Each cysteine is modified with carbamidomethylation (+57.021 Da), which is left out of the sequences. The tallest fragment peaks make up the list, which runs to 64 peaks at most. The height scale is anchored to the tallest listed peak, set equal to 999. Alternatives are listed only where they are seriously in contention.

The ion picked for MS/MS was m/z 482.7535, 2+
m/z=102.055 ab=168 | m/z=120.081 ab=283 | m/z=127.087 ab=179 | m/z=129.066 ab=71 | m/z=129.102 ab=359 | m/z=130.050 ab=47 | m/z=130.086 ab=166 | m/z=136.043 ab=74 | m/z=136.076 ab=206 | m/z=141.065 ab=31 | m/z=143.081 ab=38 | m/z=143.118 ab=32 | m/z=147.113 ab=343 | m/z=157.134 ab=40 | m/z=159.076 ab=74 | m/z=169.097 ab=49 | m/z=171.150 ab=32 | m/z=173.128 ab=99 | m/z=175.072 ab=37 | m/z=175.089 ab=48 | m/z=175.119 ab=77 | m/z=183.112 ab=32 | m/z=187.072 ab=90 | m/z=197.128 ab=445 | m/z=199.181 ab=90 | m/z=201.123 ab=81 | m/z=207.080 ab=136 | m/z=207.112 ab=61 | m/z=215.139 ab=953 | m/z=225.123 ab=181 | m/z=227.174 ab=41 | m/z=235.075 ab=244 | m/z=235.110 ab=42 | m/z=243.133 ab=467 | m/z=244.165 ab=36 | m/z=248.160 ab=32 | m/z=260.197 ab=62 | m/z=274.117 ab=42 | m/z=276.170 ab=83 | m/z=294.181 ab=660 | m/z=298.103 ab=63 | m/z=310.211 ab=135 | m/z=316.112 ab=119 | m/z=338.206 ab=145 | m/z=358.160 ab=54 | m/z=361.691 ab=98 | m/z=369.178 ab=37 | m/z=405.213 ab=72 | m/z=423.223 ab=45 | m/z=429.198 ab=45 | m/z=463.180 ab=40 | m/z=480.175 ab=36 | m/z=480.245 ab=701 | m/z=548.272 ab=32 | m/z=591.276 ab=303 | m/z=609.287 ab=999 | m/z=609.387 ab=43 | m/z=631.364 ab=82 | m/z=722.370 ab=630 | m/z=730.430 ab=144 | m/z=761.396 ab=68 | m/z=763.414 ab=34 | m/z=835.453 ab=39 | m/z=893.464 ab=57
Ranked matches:
#1 ELIEGEFK, probability 99%
PTMs: none | Chemical formula: C44H69N9O15 | Calculated monoisotopic mass: 963.4913 Da | Cleavages seen: 7 of 7 | Measured neutral mass: 963.492 Da
Identified fragments: {"a1+": 102.055, "imm. F": 120.081, "y1-H2O+": 129.102, "y1-NH3+": 130.086, "y1+": 147.113, "internal EG-CO": 159.076, "internal EG": 187.072, "internal LI-CO": 199.181, "a2+": 215.139, "b2-H2O+": 225.123, "internal LI": 227.174, "b2+": 243.133, "y2-H2O+": 276.170, "y2+": 294.181, "internal EGE-H2O": 298.103, "internal EGE": 316.112, "b3-H2O+": 338.206, "y6++": 361.691, "y3-H2O+": 405.213, "y3+": 423.223, "internal IEGE": 429.198, "internal EGEF": 463.180, "y4+": 480.245, "y5-H2O+": 591.276, "y5+": 609.287, "y6+": 722.370, "y7+": 835.453}

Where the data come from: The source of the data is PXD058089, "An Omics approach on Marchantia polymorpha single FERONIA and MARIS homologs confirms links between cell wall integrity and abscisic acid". The sample derives from Marchantia polymorpha. Experimental condition: run type: fraction series; material: thallus with rhizoids; pooled conditions: Tak-1, Tak-2, Mpfer-1, Mpmri-1; extract: strong cation exchange fractionation; fraction: SCX fraction 5. Digestion enzyme: trypsin. Note that the data were acquired on Q Exactive Plus with HCD fragmentation.